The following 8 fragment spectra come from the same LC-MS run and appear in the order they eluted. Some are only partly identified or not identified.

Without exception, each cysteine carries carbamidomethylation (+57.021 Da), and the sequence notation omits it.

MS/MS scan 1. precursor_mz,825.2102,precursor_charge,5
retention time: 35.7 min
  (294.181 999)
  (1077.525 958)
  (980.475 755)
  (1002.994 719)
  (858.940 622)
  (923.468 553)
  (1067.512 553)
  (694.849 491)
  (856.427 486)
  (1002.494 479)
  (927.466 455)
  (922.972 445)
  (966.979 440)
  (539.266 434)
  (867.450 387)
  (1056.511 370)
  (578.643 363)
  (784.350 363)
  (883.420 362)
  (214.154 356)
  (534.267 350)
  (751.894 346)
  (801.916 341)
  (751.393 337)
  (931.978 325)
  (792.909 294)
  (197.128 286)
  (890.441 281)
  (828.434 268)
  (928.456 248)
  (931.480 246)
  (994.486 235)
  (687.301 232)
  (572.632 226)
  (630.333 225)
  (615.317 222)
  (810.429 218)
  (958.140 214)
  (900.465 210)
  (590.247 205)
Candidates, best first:
#1 QLTAHLQDVNRELTNQQEASVERQQQPPPETFDFK: 90%
Formula: C177H277N53O61
Monoisotopic mass: 4121.0202 Da
Organism: Homo sapiens
Precursor neutral mass: 4121.015 Da
Order not fixed by the main ion series: Q1-T14, Q17-E18, V21-Q26, P29-D33, F34-K35
Peak labels:
* 214.154 = a2
* 294.181 = y2
* 534.267 = b5-NH3
* 539.266 = y9++
* 590.247 = internal PETFD
* 630.333 = b11-NH3++
* 687.301 = internal PPETFD
* 694.849 = b12-NH3++
* 751.393 = b13-NH3++
* 751.894 = b13-NH3++ 13C
* 801.916 = b14-NH3++
* 810.429 = b14++
* 858.940 = b15-NH3++
* 867.450 = b15++
* 883.420 = y7
* 890.441 = b8-NH3
* 922.972 = b16-NH3++
* 923.468 = y15++
* 931.480 = b16++
* 931.978 = b16++ 13C
* 966.979 = y16++
* 980.475 = y8
* 1002.494 = y17++
* 1002.994 = y17++ 13C
* 1077.525 = y9

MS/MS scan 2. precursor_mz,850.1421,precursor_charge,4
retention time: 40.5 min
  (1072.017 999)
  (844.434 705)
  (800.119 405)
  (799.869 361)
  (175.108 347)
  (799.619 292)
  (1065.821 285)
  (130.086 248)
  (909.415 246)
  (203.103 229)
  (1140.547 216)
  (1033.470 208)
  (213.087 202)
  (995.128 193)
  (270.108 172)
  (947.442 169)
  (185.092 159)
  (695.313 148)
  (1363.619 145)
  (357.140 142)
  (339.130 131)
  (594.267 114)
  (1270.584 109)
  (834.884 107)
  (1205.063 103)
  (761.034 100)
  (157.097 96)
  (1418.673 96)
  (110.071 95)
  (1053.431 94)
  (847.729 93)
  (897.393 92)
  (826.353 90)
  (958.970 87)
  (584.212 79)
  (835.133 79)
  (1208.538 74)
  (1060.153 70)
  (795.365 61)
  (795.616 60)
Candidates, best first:
#1 TTPDGSIGEMEHPENDLRPLPDVAMTGTCTR: 99%
Formula: C139H225N41O52S3
Monoisotopic mass: 3396.5384 Da
Organism: Homo sapiens
Precursor neutral mass: 3396.539 Da
Order not fixed by the main ion series: G5-I7, G8-E9, P13-E14, N15-D16, L17-R18, P19-L20, P21-V23, G27-R31
Peak labels:
* 110.071 = H immonium
* 175.108 = a2
* 185.092 = b2-H2O
* 203.103 = b2
* 213.087 = internal PD
* 270.108 = internal PDG
* 357.140 = internal PDGS
* 594.267 = y5
* 695.313 = y6
* 799.619 = y29++++
* 799.869 = y29++++ 13C
* 800.119 = y29++++ 13C2
* 826.353 = y7
* 844.434 = y15++
* 897.393 = y8
* 909.415 = y24+++
* 958.970 = y17++
* 995.128 = y27+++
* 1033.470 = y28+++
* 1065.821 = y29+++
* 1072.017 = y19++
* 1140.547 = y20++
* 1205.063 = y21++
* 1208.538 = y11
* 1270.584 = y22++
* 1363.619 = y24++
* 1418.673 = y13

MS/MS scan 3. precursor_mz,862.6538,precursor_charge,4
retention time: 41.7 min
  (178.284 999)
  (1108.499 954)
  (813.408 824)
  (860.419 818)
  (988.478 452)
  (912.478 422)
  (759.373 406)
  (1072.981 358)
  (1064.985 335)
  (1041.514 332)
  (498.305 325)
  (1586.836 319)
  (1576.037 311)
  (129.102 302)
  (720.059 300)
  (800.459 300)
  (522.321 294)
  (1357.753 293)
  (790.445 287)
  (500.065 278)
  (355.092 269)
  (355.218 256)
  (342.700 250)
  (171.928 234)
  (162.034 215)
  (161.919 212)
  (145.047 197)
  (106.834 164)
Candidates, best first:
#1 RIIDEEGVESINDM[Oxidation]FHENAMLQTENNNLR: 85%
Formula: C142H227N43O53S2
Monoisotopic mass: 3446.5831 Da
Organism: Homo sapiens
Precursor neutral mass: 3446.586 Da
Order not fixed by the main ion series: R1-D4, E5-G7, S10-N18, M20-L21, E24-R29
Peak labels:
* 498.305 = b4
* 759.373 = y6
* 813.408 = b7
* 860.419 = y7
* 912.478 = b8
* 988.478 = y8
* 1041.514 = b9
* 1072.981 = b18++
* 1108.499 = b19++

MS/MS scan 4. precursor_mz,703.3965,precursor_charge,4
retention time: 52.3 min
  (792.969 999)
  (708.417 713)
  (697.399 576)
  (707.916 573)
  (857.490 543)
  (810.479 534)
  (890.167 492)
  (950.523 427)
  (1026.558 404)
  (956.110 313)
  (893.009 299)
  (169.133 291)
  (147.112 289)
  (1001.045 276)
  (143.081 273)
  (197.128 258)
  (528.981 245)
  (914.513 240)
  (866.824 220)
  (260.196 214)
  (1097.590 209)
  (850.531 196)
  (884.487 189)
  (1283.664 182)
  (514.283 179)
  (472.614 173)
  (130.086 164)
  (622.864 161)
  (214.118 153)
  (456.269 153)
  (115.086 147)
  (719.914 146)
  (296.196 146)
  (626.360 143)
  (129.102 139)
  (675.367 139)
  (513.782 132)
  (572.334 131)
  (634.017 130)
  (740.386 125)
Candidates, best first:
#1 DSLRPKLSEEQQRIIAILLDAHHK: 60%
Precursor neutral mass: 2809.557 Da
Peak labels:
* 129.102 = y1-H2O
* 130.086 = y1-NH3
* 147.112 = y1
* 513.782 = b9++
* 697.399 = b6
* 810.479 = b7
* 884.487 = y15-NH3++
* 893.009 = y15++
* 1001.045 = y17++
* 1026.558 = b9
* 1283.664 = b11

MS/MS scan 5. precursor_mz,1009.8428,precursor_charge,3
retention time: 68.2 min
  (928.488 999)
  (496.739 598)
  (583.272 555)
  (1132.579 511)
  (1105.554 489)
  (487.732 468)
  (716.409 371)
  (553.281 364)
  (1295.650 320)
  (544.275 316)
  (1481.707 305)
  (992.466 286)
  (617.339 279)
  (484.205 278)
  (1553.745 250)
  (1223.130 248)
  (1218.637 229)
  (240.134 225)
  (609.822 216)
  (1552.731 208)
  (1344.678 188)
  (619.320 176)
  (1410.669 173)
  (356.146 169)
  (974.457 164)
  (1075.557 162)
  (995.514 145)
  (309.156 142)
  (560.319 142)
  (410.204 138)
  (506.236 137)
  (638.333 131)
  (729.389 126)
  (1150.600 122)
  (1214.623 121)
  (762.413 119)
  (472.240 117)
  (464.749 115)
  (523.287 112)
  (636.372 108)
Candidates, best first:
#1 VPEEQPPNTLIGSLAADYGFPDVGHLYK: 75%
#2 PVEEQPPNTLIGSLAADYGFPDVGHLYK: 20%
The peaks leave doubt about the order of one residue pair.
Precursor neutral mass: 3026.507 Da
Peak labels (top candidate):
* 309.156 = internal PPN
* 356.146 = internal PEE
* 410.204 = internal PPNT
* 464.749 = y8++
* 484.205 = internal PEEQ
* 506.236 = internal PDVGH
* 523.287 = internal PPNTL
* 560.319 = y4
* 583.272 = b5
* 617.339 = y5
* 619.320 = internal PDVGHL
* 636.372 = internal PPNTLI
* 716.409 = y6
* 928.488 = y8
* 974.457 = b9-H2O
* 992.466 = b9
* 1075.557 = y9
* 1105.554 = b10
* 1132.579 = y10
* 1214.623 = y23-NH3++
* 1218.637 = b11
* 1223.130 = y23++
* 1295.650 = y11
* 1344.678 = b13-H2O
* 1410.669 = y12
* 1481.707 = y13
* 1552.731 = y14
* 1553.745 = y14 13C

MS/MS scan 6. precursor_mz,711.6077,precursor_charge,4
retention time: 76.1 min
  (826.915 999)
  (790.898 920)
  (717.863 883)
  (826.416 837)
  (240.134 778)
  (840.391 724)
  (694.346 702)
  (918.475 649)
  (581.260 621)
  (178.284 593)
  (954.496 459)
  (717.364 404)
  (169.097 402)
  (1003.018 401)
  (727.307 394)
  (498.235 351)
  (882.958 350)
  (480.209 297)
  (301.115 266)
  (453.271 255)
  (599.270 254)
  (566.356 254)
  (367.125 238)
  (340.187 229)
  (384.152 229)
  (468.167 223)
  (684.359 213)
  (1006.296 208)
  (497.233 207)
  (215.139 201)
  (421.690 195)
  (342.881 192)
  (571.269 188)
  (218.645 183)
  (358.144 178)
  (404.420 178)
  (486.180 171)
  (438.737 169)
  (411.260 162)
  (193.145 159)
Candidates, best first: none found
Precursor neutral mass: 2842.402 Da

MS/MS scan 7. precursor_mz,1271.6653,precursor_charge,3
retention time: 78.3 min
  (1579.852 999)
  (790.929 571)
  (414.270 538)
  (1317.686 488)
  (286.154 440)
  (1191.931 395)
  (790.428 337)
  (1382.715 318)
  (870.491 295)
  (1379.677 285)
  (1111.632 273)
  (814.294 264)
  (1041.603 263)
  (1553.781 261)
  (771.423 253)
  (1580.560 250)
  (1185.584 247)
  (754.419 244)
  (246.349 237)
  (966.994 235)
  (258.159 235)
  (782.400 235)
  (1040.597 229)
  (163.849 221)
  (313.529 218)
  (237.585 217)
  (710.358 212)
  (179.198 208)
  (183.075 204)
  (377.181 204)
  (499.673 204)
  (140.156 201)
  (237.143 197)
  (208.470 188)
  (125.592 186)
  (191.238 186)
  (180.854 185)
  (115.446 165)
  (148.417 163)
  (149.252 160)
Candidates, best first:
#1 VWVNGNKPGFIQFLGETQFAPGQWAGIVLDEPIGK: 60%
Precursor neutral mass: 3811.974 Da
Peak labels:
* 258.159 = a2
* 286.154 = b2
* 377.181 = internal TQF
* 414.270 = y4
* 771.423 = y7
* 790.428 = y15++
* 790.929 = y15++ 13C
* 870.491 = y8
* 1040.597 = y10
* 1041.603 = y10 13C
* 1111.632 = y11
* 1579.852 = y15

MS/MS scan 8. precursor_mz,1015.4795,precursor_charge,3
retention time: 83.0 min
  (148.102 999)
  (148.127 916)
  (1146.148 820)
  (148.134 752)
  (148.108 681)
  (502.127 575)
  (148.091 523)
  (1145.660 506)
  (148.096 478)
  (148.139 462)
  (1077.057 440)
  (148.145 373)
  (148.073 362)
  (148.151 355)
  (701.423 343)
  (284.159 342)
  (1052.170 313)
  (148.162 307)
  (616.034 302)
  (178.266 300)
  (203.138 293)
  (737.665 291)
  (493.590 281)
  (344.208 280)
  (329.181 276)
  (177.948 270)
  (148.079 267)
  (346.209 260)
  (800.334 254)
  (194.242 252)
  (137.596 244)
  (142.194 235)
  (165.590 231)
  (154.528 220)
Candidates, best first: no confident match
Precursor neutral mass: 3043.417 Da

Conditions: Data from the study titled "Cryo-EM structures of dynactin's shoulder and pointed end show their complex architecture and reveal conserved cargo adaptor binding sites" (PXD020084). The sample material stems from Homo sapiens. Experimental condition: run type: fraction series; material: purified dynactin complex from brain; treatment: BS3 crosslinking; dose: 1.5 mM BS3; time: 2 hours crosslinking at 4 °C; extract: peptide size exclusion crosslink enrichment; fraction: SEC fraction 9. The peptides result from digestion with trypsin. The instrument used was Orbitrap Fusion Lumos.